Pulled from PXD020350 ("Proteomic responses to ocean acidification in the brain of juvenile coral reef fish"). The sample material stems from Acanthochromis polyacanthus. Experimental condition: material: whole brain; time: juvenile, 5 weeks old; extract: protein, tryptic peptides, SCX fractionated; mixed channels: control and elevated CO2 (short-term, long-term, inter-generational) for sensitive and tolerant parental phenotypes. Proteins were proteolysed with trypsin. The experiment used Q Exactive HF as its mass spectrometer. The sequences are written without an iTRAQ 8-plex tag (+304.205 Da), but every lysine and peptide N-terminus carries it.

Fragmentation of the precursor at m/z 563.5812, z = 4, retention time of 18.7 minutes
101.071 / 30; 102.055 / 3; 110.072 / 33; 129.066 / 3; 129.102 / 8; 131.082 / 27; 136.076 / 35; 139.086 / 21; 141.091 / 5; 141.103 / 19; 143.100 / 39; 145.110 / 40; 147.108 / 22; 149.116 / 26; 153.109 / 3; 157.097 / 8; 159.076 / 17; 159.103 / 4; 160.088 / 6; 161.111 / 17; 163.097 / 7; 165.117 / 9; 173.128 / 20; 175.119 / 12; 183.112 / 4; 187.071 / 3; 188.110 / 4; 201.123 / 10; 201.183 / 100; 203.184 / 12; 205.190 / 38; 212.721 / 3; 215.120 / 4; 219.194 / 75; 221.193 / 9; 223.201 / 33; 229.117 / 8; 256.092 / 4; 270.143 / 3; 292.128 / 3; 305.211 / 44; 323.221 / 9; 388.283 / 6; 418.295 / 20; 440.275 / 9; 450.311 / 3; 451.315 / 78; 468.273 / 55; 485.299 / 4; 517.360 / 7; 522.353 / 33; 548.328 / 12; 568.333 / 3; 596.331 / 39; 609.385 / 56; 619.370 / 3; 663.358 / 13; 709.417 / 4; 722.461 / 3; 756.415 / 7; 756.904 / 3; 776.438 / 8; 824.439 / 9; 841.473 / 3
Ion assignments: 451.315 (y1+) | 522.353 (y2+) | 609.385 (y3+) | 722.461 (y4+) | 468.273 (b1+) | 596.331 (b2+) | 709.417 (b3+) | 824.439 (b4+) | 756.415 (b8-H2O++) | 756.904 (b8-NH3++) | 440.275 (a1+) | 568.333 (a2+) | 619.370 (internal-KDA) | 663.358 (internal-DKD) | 776.438 (internal-LDKD) | 101.071 (imm(Q)) | 136.076 (imm(Y)) | 305.211 (cleaved tag)
Best hit: YQLDKDASISAK
P(correct): 99%
Modified residues: only the fixed ones; Chemical formula: C79[13C]21H167N24[15N]3O30; Intensity explained: 37%; Cleavages seen: 8 of 11; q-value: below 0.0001; Measured neutral mass: 2250.296 Da; Residues the ladder does not order: K5-S8